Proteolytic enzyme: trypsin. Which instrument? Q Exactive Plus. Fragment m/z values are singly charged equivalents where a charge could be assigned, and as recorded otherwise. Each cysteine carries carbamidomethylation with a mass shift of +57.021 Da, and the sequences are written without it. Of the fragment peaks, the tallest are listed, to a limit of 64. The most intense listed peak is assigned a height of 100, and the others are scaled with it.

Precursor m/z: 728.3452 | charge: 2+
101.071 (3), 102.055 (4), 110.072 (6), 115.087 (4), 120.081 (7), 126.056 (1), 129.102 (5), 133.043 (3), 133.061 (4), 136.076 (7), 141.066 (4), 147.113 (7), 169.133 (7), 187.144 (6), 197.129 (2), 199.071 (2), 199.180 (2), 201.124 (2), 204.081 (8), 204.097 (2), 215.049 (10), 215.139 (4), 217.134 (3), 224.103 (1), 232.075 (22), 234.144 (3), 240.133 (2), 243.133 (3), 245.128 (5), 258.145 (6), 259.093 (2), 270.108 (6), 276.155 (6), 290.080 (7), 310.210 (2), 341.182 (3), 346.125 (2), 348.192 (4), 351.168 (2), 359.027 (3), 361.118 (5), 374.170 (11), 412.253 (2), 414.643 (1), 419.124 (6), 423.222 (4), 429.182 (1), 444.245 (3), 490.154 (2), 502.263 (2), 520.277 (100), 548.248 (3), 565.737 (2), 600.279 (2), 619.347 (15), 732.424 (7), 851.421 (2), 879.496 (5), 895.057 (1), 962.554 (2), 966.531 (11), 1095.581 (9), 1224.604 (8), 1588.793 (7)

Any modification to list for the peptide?
No, nothing to report.

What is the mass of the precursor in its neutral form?
From (m/z − 1.00728) × 2 we get 1454.676 Da.

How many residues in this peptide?
Peptide length = 12 residues.

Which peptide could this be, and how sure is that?
1. ACEESFLVPFEK (near certain, 99%)

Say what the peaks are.
147.113 [y1], 276.155 [y2], 423.222 [y3], 520.277 [y4], 619.347 [y5], 732.424 [y6], 879.496 [y7], 966.531 [y8], 1095.581 [y9], 1224.604 [y10], 232.075 [b2], 361.118 [b3], 490.154 [b4], 129.102 [y1-H2O], 258.145 [y2-H2O], 502.263 [y4-H2O], 204.081 [a2], 169.133 [int. VP-CO], 197.129 [int. VP], 217.134 [int. PF-CO], 245.128 [int. PF], 259.093 [int. EE], 290.080 [int. CE], 310.210 [int. LVP], 346.125 [int. EES], 348.192 [int. SFL], 374.170 [int. PFE], 419.124 [int. CEE], 102.055 [immonium E], 120.081 [immonium F], 133.043 [immonium C(cam)]

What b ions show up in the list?
b2, b3 and b4.